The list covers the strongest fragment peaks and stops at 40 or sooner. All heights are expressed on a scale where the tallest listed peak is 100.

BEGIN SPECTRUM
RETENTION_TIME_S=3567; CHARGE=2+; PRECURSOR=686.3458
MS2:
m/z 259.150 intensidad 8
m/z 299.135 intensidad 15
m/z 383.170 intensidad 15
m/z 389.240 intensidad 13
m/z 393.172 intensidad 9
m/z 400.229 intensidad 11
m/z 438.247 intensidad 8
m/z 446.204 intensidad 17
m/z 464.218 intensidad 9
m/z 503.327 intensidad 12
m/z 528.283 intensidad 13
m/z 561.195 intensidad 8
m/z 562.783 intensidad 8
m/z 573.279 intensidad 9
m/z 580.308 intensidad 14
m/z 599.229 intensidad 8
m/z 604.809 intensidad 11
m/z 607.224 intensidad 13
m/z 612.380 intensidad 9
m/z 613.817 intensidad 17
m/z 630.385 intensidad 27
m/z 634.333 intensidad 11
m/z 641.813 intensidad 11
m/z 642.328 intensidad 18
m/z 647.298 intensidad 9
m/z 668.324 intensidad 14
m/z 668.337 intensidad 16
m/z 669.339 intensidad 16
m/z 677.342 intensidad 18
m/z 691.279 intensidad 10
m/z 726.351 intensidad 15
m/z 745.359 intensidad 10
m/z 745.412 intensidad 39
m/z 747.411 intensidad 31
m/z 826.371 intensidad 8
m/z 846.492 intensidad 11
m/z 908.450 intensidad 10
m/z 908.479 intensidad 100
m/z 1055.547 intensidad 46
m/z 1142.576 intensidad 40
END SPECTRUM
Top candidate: AGTSFYDQLLEK
P(correct): 99%
Chemical formula: C62H94N14O21
Monoisotopic mass: 1370.6718 Da
Bond coverage: 6 of 11
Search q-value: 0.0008
Order not fixed by the main ion series: A1-T3, Q8-L9, L10-K12
Explained peaks:
- y3, 389.240
- y5, 630.385
- y6, 745.412
- y7, 908.479
- y8, 1055.547
- y8^2, 528.283
- y9, 1142.576
- b5, 464.218
- y5-H2O, 612.380
- y9-H2O^2, 562.783
- y11-H2O^2, 641.813
- b4-H2O, 299.135
- b5-H2O, 446.204
- parent-H2O^2, 677.342

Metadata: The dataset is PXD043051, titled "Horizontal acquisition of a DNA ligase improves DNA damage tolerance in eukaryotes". The origin of the sample is Adineta vaga. Sample details: material: whole animal soluble protein extract. The peptides result from digestion with trypsin. Source instrument: timsTOF Pro.